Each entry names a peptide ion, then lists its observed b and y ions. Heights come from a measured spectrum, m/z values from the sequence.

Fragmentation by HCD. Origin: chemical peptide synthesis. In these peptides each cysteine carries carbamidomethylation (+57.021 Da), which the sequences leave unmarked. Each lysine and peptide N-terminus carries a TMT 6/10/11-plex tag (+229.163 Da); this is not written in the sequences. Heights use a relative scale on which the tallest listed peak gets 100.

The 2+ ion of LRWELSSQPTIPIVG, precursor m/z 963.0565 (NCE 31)
175.108 5 y2
288.192 3 y3
385.245 55 y4
498.329 3 y5
499.355 7 b2
615.346 30 b8++
663.872 10 b9++
696.429 4 y7
714.396 100 b10++
770.938 80 b11++
814.477 4 b4
819.464 19 b12++
876.006 30 b13++
925.541 11 b14++
927.561 3 b5
1014.593 2 b6
1229.684 28 b8
1427.784 12 b10
1540.869 40 b11

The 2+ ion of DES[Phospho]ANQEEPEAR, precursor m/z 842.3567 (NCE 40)
175.119 54 y1
246.156 85 y2
345.197 61 b1
375.199 3 y3
472.251 100 y4
474.240 29 b2
601.294 25 y5
730.337 9 y6
858.395 7 y7
972.438 7 y8
1043.475 13 y9
1083.419 2 b7

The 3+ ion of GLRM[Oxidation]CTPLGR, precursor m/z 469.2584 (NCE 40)
175.119 60 y1
221.642 15 y4++
232.140 16 y2
272.166 1 y5++
278.692 26 b3++
287.192 14 b1
345.224 17 y3
352.210 3 b4++
400.276 29 b2
432.225 2 b5++
442.277 100 y4
482.749 4 b6++
543.325 27 y5
703.356 21 y6

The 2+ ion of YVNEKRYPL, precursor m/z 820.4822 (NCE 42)
229.155 25 y2
392.218 5 y3
393.234 100 b1
453.292 11 y5++
492.302 40 b2
546.826 9 b5++
548.319 17 y4
606.345 28 b3
624.369 6 y8++
624.877 33 b6++
706.409 9 b7++
735.387 31 b4
754.935 6 b8++
905.577 35 y5
1034.620 9 y6
1148.662 11 y7
1247.731 16 y8
1248.746 9 b6
1411.810 10 b7

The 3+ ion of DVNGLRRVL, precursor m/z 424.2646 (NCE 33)
132.102 19 y1
231.170 4 y2
272.190 2 y4++
328.732 3 y5++
345.197 86 b1
357.243 5 y6++
414.264 7 y7++
442.761 11 b6++
444.266 78 b2
463.798 100 y8++
520.812 6 b7++
615.330 32 b4
728.414 5 b5

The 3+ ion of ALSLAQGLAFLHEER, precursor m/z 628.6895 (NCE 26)
175.119 15 y1
285.635 24 y4++
301.207 3 b1
304.162 31 y2
342.177 18 y5++
414.291 4 b2
415.711 37 y6++
433.204 28 y3
451.230 44 y7++
501.323 15 b3
507.772 19 y8++
536.283 37 y9++
570.263 84 y4
600.312 19 y10++
614.407 68 b4
635.831 12 y11++
683.347 59 y5
685.445 69 b5
726.432 18 b12++
790.954 32 b13++
813.503 25 b6
830.416 90 y6
855.475 16 b14++
870.525 85 b7
901.453 100 y7
983.609 16 b8
1014.537 13 y8
1054.646 18 b9
1071.558 46 y9
1199.617 7 y10
1201.714 6 b10
1314.798 6 b11

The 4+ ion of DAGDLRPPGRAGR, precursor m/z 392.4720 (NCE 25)
327.202 100 y9+++
345.197 1 b1
355.706 7 y7++
408.230 3 y12+++
416.234 1 b2
473.256 1 b3
516.300 1 y5
588.283 36 b4

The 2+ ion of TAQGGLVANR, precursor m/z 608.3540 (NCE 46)
175.119 99 y1
289.162 9 y2
331.218 37 b1
360.199 11 y3
402.255 22 b2
459.267 9 y4
530.314 16 b3
572.352 5 y5
587.335 17 b4
644.357 100 b5
686.394 16 y7
757.441 62 b6
814.453 8 y8
856.509 12 b7
885.490 16 y9
1041.589 9 b9

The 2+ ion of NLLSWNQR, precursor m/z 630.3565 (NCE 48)
175.119 65 y1
303.178 18 y2
344.213 100 b1
417.220 8 y3
457.297 80 b2
570.381 48 b3
603.300 8 y4
657.413 43 b4
690.332 15 y5
803.416 7 y6
916.500 6 y7
1085.594 5 b7

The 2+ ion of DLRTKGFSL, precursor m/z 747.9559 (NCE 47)
132.102 3 y1
219.134 10 y2
345.197 100 b1
458.281 23 b2
519.319 34 y7++
565.358 2 b6++
575.861 24 y8++
614.382 11 b3
682.409 3 b8++
715.430 15 b4
780.482 9 y5
881.529 23 y6
1037.630 9 y7
1150.715 12 y8